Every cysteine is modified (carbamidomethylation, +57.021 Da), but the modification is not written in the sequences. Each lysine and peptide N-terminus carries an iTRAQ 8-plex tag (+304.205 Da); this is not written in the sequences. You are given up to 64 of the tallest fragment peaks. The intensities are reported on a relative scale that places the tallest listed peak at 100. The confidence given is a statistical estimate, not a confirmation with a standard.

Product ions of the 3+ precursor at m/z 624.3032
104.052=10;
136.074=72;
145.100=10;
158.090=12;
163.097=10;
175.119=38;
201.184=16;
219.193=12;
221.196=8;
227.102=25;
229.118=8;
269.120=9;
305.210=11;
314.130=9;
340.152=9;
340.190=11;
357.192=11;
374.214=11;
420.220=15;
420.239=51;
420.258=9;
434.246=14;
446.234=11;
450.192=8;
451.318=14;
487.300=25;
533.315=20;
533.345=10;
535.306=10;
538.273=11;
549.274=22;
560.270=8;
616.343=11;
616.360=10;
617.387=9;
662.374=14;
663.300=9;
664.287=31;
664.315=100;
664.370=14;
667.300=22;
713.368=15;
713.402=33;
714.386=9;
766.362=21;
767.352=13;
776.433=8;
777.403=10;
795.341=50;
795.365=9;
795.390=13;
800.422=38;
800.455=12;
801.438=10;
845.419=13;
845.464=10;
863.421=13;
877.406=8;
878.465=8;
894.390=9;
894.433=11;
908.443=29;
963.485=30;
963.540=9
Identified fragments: y1 +R (175.119); y3 +AQ (374.214); y4 +L (487.300); y5 +E (616.343); y6 +P (713.402); y7 +S (800.422); y8 +Y (963.485); b1 +D (420.239); b2 +E (549.274); b3 +D (664.315); b4 +M (795.341); b5 +L (908.443); y1-NH3 (158.090); y3-NH3 (357.192); a4 (767.352); int. PE (227.102); imm(M) (104.052); imm(Y) (136.074)
Candidates, best first:
1. DEDMLYSPELAQR (99%)
Calculated monoisotopic mass: 1869.9085 Da
Share of listed intensity explained: 52%
From protein: Wbp11/ELF5/Saf1 N-terminal domain-containing protein (WBP11, A0ABI7ZTX2)
Location: 231-243
Order not shown by the fragments: A11-Q12

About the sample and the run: organism=Felis catus. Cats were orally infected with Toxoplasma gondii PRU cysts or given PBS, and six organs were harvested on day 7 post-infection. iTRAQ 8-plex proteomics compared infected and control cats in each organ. Sample conditions: time: 7 days post-infection. The proteins were cleaved with trypsin. The instrument was TripleTOF 5600.